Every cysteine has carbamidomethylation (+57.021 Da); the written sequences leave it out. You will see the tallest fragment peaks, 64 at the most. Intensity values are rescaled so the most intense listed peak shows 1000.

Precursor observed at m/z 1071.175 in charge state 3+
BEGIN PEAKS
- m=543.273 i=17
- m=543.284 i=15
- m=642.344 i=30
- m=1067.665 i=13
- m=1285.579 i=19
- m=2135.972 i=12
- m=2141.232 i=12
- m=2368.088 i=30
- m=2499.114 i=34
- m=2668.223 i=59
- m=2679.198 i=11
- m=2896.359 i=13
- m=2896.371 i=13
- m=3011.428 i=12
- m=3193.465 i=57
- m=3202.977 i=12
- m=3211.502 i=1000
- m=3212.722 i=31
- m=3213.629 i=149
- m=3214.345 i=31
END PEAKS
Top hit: VTDNLVAMSEEFNHGIKDFDLNDDTMLK (about even, 60%); or anything else (about even, 40%)
Neutral mass: 3210.503 Da
Marked peaks: 543.273 is b5 | 642.344 is b6 | 1285.579 is y22(2+) | 2368.088 is y20 | 2499.114 is y21 | 2896.359 is y25 | 3011.428 is y26 | 3211.502 is p

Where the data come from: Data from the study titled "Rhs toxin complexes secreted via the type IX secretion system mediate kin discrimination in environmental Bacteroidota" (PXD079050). Source species: Chryseobacterium nematophagum. Proteolysis: trypsin. Which instrument? timsTOF HT.